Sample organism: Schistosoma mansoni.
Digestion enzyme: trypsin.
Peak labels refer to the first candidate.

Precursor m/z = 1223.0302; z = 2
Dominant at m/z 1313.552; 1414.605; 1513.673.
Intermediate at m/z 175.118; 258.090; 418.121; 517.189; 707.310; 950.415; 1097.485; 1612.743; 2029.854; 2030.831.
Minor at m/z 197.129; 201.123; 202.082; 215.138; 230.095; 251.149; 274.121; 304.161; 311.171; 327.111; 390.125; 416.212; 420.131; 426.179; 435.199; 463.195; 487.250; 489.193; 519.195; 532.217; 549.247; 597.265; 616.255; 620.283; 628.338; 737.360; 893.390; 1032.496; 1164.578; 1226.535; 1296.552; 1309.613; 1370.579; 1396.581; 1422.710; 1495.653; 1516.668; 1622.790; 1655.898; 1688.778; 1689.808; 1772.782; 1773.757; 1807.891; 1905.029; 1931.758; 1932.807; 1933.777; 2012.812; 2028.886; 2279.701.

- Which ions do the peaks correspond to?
  175.118: y1 +R | 304.161: y2 +E | 435.199: y3 +M | 549.247: y4 +N | 620.283: y5 +A | 707.310: y6 +S | 893.390: y7 +W | 950.415: y8 +G | 1097.485: y9 +F | 1226.535: y10 +E | 1313.552: y11 +S | 1414.605: y12 +T | 1513.673: y13 +V | 1612.743: y14 +V | 1772.782: y15 +C[Carbamidomethyl] | 1932.807: y16 +C[Carbamidomethyl] | 2029.854: y17 +P | 215.138: b2 +LT | 416.212: b4 +NS | 1495.653: b13 | 532.217: y4-NH3 | 1396.581: y12-H2O | 2012.812: y17-NH3 | 197.129: b2-H2O | 311.171: b3-H2O | 201.123: int VT | 202.082: int NS | 230.095: int PC[Carbamidomethyl]-CO | 258.090: int PC[Carbamidomethyl] | 274.121: int WS | 418.121: int PC[Carbamidomethyl]C[Carbamidomethyl] | 517.189: int PC[Carbamidomethyl]C[Carbamidomethyl]V | 616.255: int PC[Carbamidomethyl]C[Carbamidomethyl]VV

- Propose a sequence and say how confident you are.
  LTNSPC[Carbamidomethyl]C[Carbamidomethyl]VVTSEFGWSANMER (firm, 99%)

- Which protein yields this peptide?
  Putative heat shock protein (A0A3Q0KHG3), residues 579 to 599; number of other genes with the same peptide: 1.

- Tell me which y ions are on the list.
  y1, y2, y3, y4, y5, y6, y7, y8, y9, y10, y11, y12, y13, y14, y15, y16 and y17.